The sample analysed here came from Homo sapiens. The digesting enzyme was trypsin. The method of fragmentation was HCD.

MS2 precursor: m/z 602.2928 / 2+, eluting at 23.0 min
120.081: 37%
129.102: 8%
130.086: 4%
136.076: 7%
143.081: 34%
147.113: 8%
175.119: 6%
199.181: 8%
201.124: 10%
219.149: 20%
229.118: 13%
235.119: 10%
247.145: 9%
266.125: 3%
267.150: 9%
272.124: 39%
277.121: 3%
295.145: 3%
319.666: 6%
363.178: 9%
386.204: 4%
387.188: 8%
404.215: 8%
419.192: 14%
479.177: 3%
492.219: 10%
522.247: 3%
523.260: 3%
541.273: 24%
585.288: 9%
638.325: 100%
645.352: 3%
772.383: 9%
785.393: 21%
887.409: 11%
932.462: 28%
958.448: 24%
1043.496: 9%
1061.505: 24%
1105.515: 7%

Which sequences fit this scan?
(carb)-VEFFPHQEK
Certainty: 0.99

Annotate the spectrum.
y_1 147.113; y_3 404.215; y_4 541.273; y_5 638.325; y_5^2 319.666; y_6 785.393; y_7 932.462; y_8 1061.505; b_1 143.081; b_2 272.124; b_3 419.192; y_1-H2O 129.102; y_1-NH3 130.086; y_3-H2O 386.204; y_3-NH3 387.188; y_4-H2O 523.260; y_8-H2O 1043.496; y_8-H2O^2 522.247; int. PH 235.119; int. HQ 266.125; int. FF-CO 267.150; int. EF 277.121; int. FF 295.145; int. PHQ 363.178; int. PHQE 492.219; imm F 120.081

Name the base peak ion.
m/z 638.325, ion y_5, the last 5 residues (PHQEK), charge 1+.

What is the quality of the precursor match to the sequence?
The calculated m/z is 602.2933, so the error is -0.8 ppm.